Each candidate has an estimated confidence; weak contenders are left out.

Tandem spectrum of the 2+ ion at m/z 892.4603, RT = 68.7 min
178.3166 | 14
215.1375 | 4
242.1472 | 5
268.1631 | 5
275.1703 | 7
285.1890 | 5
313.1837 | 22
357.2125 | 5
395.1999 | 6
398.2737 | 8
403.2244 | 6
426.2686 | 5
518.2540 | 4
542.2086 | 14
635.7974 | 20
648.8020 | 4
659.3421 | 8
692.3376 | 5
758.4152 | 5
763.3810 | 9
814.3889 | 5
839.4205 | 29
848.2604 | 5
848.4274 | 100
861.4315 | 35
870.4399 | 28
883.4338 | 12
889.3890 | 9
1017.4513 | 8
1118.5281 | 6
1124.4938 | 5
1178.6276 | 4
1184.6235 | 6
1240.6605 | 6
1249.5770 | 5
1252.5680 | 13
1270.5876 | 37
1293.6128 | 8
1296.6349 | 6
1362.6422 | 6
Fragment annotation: 275.1703 y3 | 403.2244 y4 | 542.2086 y5 | 889.3890 y8 | 1017.4513 y9 | 215.1375 b2 | 357.2125 b4 | 1296.6349 y12-H2O | 648.8020 y12-H2O²⁺ | 268.1631 b3-H2O | 883.4338 p-H2O²⁺
Best hit: ITAALPTVQYAIDQGAK with an aluminium ion in place of three protons (+23.958 Da) (unlocalised)
Assignment confidence: 0.40
Other candidates: none of these - 0.60
Measured neutral mass: 1782.906 Da

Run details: The study covers Yarrowia lipolytica and Rhodotorula toruloides. The sample: strain: IFO0880; material: cells; method: label-free data-dependent acquisition, Orbitrap Fusion Lumos. Protease for the digest: trypsin. Peptide fragmentation: HCD.